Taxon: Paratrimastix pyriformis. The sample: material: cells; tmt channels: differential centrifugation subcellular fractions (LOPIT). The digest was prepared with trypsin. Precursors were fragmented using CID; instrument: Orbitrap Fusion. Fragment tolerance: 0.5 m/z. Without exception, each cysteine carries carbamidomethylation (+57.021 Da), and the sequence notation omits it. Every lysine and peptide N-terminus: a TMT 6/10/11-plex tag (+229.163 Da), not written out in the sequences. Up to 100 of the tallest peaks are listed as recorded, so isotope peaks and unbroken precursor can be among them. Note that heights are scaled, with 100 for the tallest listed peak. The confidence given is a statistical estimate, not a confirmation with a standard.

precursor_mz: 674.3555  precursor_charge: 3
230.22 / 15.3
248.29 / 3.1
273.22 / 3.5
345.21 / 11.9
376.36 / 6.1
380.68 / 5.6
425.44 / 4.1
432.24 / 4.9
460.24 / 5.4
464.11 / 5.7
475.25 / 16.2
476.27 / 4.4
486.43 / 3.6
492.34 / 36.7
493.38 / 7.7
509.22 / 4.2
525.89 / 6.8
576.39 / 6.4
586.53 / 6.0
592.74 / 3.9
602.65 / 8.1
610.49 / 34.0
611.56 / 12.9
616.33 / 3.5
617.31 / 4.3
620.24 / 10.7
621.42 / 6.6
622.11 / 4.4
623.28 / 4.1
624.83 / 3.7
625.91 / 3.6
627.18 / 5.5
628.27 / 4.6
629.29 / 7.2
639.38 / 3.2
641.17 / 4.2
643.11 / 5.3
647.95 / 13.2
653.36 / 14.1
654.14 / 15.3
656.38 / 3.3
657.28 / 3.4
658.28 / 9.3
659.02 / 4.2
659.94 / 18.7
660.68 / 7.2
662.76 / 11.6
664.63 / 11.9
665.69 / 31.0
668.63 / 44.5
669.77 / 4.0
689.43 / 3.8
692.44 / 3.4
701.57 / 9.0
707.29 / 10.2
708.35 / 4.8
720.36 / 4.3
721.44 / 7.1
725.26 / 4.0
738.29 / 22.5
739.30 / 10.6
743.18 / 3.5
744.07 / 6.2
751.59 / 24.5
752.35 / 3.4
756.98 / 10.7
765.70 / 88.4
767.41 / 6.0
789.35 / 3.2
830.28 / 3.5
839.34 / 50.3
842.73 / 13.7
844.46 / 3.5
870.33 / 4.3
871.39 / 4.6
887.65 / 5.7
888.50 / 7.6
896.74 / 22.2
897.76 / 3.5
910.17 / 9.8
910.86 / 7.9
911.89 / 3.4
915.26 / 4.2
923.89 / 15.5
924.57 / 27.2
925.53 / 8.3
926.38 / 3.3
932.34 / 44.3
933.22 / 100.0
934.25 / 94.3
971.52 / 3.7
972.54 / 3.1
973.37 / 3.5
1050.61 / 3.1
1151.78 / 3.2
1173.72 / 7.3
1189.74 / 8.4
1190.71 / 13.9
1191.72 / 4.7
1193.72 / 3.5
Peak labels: y7 (1050.61) | y7++ (525.89) | y8 (1151.78) | y8++ (576.39) | y9++ (658.28) | y10++ (701.57) | y12++ (839.34) | b1 (345.21) | b3 (620.24) | b4 (707.29) | b5 (870.33) | b6 (971.52) | b11++ (842.73) | b12++ (923.89) | b4-H2O (689.43) | y4-NH3 or b2-NH3 (475.25) | y4 or b2 (492.34) | y11++ or b9++ (765.70) | p-H2O+++ (668.63) | b4 isotope (708.35)
Putative peptide: DFQSYTSNKPGYR [0.99]
Modifications: only the fixed ones; Molecular formula: C85[13C]8H139N21[15N]2O27; Mass error: +1.3 ppm; Cleavages seen: 7 of 12; Source protein: START domain-containing protein (PAPYR_4934, A0ABQ8UIT5); Protein positions: 41-53; Organism: Paratrimastix pyriformis; Neutral mass: 2020.045 Da; Order not shown by the fragments: F2-Q3, S7-G11